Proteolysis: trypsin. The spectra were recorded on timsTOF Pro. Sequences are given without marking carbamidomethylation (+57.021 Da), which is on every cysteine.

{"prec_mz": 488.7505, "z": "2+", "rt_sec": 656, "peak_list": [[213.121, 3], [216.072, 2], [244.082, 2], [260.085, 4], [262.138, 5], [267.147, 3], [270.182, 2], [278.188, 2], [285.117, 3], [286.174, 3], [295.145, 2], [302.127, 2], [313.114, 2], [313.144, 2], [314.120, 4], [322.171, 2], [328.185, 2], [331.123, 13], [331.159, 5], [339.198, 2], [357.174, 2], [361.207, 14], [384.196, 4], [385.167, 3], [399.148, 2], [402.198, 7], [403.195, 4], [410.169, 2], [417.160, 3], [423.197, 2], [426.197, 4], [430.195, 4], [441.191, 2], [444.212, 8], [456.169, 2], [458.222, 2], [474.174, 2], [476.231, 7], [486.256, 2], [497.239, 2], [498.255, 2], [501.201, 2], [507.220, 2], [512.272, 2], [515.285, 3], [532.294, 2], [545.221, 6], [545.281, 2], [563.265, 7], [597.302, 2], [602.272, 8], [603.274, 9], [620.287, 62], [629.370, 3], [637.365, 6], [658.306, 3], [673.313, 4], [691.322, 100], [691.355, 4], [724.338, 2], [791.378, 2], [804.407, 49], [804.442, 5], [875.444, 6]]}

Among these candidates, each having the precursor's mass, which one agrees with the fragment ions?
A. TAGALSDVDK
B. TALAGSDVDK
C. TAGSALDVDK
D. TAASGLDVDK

Answer: B

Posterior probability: 99%
Matched peaks: [(260.09, "internal-GSD"), (262.14, "y2"), (286.17, "b3"), (331.12, "internal-AGSD"), (339.20, "b4-H2O"), (361.21, "y3"), (417.16, "internal-SDVD"), (458.22, "y4-H2O"), (476.23, "y4"), (563.27, "y5"), (602.27, "y6-H2O"), (620.29, "y6"), (673.31, "y7-H2O"), (691.32, "y7"), (804.41, "y8"), (875.44, "y9")]